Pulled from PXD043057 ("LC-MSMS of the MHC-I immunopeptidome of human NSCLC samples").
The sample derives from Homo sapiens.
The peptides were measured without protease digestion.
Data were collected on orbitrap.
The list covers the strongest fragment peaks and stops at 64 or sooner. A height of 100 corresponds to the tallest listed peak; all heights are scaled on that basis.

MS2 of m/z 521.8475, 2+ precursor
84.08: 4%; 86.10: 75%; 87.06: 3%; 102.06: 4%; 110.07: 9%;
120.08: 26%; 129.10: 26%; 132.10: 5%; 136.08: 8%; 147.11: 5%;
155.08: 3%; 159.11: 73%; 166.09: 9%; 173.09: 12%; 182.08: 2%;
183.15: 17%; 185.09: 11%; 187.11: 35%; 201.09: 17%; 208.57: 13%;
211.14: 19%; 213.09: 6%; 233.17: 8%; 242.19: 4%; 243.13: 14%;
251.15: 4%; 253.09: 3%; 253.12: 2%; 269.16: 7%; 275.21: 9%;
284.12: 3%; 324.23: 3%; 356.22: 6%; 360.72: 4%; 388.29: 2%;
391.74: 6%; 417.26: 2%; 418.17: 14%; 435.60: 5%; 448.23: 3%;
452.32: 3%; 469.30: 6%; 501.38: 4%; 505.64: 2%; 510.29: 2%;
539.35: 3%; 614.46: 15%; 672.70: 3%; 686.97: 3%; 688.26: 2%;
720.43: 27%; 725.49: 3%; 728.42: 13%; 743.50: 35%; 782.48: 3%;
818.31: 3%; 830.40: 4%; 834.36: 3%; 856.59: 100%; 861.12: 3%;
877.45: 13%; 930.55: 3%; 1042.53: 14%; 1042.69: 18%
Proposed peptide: SVIELLLKK
Estimated confidence: confident
Mods: none
Elemental formula: C49H91N11O13
Monoisotopic mass: 1041.6798 Da
Precursor mass error: +0.6 ppm
Protein match: Proteasome adapter and scaffold protein ECM29 (ECPAS, Q5VYK3)
Residues: 1789-1797
Order taken from the database: S1-V2
Labelled peaks: y1 (147.11); y2 (275.21); y3 (388.29); y4 (501.38); y5 (614.46); y6 (743.50); y7 (856.59); b2 (187.11); y1-H2O (129.10); a2 (159.11); precursor (1042.69); internal-LK (242.19); internal-IE (243.13); internal-IEL (356.22); internal-IELL (469.30); imm K-NH3 (84.08); imm L/I (86.10); imm E (102.06)